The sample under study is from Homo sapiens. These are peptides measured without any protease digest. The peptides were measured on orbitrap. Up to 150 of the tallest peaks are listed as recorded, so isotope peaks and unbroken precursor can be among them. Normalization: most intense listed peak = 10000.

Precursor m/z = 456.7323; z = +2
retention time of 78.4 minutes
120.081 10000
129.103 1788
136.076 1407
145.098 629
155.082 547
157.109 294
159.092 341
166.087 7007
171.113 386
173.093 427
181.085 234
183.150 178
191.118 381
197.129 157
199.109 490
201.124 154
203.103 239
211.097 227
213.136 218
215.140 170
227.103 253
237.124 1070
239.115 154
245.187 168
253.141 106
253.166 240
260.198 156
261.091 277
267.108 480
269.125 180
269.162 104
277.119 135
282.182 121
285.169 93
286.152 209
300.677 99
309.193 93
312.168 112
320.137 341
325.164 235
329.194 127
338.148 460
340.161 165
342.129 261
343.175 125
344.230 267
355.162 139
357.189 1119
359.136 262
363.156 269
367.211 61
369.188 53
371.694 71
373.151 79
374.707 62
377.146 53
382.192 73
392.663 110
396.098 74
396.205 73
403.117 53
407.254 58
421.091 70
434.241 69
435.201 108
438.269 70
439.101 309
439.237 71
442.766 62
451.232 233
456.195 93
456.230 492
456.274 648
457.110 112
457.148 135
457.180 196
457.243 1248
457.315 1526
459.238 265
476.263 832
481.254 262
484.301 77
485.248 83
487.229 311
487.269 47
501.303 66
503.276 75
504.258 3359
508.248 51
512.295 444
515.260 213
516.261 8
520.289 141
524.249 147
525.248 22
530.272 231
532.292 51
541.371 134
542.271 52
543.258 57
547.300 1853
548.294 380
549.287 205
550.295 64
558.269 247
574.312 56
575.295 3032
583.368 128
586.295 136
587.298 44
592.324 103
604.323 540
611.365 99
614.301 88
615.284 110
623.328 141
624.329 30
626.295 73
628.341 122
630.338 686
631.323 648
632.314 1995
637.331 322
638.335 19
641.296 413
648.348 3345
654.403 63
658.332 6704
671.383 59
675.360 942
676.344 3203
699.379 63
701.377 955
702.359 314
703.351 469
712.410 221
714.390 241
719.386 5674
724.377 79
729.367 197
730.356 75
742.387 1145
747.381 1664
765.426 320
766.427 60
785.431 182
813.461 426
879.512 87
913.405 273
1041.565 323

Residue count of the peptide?
A total of 8 residues.

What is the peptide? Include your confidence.
REAFATAF (0.99)

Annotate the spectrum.
F immonium 120.081 | y1 166.087 | b6-H2O 658.332 | a7 719.386 | b4 504.258 | a6 648.348 | b6 676.344 | b5 575.295 | a5 547.300 | b7 747.381 | b3 357.189 | y2 237.124 | a4 476.263 | internal AT-CO 145.098 | internal AT-H2O 155.082 | internal AT 173.093 | b4-NH3 487.229 | b5-NH3 558.269 | b2 286.152 | b7-H2O 729.367 | b2-NH3 269.125 | b3-NH3 340.161 | a3 329.194 | b7-NH3 730.356

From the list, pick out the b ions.
b2, b3, b4, b5, b6 and b7.

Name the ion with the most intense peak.
The ion F immonium accounts for m/z 120.081: the immonium ion of phenylalanine.

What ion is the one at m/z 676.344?
m/z 676.344 is due to b6, that is, the first 6 residues (REAFAT), charge 1+.

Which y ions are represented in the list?
y1 and y2.